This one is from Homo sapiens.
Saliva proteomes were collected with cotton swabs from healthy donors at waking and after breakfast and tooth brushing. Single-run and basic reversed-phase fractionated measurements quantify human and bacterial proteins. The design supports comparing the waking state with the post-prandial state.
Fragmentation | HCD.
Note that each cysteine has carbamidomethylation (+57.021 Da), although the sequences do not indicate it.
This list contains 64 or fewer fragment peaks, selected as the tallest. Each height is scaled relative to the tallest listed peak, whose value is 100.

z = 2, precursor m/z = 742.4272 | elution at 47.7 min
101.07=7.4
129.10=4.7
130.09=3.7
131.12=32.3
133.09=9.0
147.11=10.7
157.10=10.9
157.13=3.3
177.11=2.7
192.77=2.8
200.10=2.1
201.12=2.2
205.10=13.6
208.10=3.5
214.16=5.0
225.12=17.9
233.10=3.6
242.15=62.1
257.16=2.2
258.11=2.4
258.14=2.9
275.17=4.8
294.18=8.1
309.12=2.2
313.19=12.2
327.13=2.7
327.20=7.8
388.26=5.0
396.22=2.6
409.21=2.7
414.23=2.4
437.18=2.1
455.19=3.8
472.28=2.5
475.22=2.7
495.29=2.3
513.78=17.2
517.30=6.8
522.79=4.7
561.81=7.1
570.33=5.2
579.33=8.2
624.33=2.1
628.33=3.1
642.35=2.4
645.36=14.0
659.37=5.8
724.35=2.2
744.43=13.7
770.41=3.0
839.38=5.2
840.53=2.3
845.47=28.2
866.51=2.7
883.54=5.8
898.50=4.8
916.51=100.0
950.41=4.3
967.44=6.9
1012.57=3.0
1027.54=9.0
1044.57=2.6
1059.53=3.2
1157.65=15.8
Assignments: 147.11 [y1+] | 275.17 [y2+] | 388.26 [y3+] | 517.30 [y4+] | 645.36 [y5+] | 744.43 [y6+] | 845.47 [y7+] | 916.51 [y8+] | 1044.57 [y9+] | 522.79 [y9++] | 1157.65 [y10+] | 579.33 [y10++] | 129.10 [y1-H2O+] | 130.09 [y1-NH3+] | 257.16 [y2-H2O+] | 258.14 [y2-NH3+] | 628.33 [y5-NH3+] | 414.23 [y7-H2O++] | 898.50 [y8-H2O+] | 1027.54 [y9-NH3+] | 513.78 [y9-H2O++] | 570.33 [y10-H2O++] | 200.10 [internal QA] | 201.12 [internal TV] | 214.16 [internal LQ-CO] | 242.15 [internal LQ] | 258.11 [internal QE] | 313.19 [internal LQA] | 101.07 [immonium Q]
Top candidate: (ac)-RKLQATVQELQK, probability 0.90
Modifications: acetylation on the N-terminus | Molecular formula: C64H114N20O20 | Theoretical neutral mass: 1482.8518 Da | Precursor error: -8.1 ppm | Intensity explained: 65% | Backbone bonds with an ion: 10 of 11 | Source protein: Coronin-1A (CORO1A, P31146) | Protein's organism: Homo sapiens | Precursor neutral mass: 1482.840 Da | Order taken from the database: R1-K2